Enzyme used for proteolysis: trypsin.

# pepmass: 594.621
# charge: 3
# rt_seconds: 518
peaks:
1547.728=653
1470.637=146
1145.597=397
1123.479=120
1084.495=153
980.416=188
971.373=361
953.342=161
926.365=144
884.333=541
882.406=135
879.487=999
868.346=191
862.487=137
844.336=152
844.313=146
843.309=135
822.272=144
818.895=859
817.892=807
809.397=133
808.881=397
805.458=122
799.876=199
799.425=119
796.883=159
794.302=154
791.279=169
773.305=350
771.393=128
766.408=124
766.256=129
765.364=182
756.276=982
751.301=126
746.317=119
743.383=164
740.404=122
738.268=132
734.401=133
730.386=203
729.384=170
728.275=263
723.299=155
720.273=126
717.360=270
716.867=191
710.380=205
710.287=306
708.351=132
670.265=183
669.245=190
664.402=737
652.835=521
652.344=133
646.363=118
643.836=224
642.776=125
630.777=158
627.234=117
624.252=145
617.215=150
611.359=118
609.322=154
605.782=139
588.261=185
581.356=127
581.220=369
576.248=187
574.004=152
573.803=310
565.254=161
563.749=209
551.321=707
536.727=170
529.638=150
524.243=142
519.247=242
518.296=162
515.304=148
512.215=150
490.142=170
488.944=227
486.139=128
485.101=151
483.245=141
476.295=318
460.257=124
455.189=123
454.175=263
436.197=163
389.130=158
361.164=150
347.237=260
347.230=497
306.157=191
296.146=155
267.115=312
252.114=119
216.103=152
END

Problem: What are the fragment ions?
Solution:
y3 347.230
y5 551.321
y6 664.402
y8 879.487
y10 1145.597
y12²⁺ 652.344
y13²⁺ 716.867
y14 1547.728
y15²⁺ 817.892
y4-H2O 476.295
y13-NH3²⁺ 708.351
y14-H2O²⁺ 765.364
y15-H2O²⁺ 808.881
SDEG internal 389.130
THES internal 455.189

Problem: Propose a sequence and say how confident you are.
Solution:
* FSDEGTHESQIGFTVK	0.99

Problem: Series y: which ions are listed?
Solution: y3, y5, y6, y8, y10, y12, y13, y14 and y15.

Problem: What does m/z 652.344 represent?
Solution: That peak, m/z 652.344, is y12²⁺: the last 12 residues (GTHESQIGFTVK), charge 2+.

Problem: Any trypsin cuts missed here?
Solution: Missed cleavages: none.

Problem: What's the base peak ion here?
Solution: At m/z 879.487 the ion is y8, which denotes the last 8 residues (SQIGFTVK), charge 1+.